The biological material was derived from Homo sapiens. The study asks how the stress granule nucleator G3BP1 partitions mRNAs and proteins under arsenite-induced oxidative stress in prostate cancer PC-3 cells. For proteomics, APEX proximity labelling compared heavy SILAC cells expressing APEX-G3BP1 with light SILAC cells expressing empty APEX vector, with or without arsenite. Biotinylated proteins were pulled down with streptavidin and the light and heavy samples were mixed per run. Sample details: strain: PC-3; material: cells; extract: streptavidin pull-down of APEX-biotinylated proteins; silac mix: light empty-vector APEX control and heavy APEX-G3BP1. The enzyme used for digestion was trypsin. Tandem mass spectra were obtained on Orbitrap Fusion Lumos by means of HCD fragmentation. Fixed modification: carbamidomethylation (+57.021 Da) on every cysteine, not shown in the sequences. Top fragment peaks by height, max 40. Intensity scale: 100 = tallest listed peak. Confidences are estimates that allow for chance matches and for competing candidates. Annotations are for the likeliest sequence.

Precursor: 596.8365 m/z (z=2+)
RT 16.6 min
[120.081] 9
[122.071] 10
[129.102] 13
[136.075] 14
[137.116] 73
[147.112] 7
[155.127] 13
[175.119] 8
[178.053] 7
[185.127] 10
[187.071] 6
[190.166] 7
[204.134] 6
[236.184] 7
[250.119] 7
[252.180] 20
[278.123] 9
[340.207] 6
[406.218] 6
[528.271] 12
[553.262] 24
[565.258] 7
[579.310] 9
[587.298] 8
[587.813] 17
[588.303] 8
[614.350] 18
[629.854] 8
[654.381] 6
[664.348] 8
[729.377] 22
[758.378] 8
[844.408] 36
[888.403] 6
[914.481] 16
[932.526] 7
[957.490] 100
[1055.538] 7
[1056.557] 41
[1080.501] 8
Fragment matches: y1 (185.127); y5 (614.350); y6 (729.377); y7 (844.408); y8 (957.490); y9 (1056.557); b2 (236.184)
Peptide call: K(+8.01)VIDDTNITR(+10.01)
Est. probability: 99%
Matched intensity: 38%
Bonds covered: 6 of 9
From protein: Keratin, type I cytoskeletal 18 (KRT18, P05783)
Neutral mass: 1191.658 Da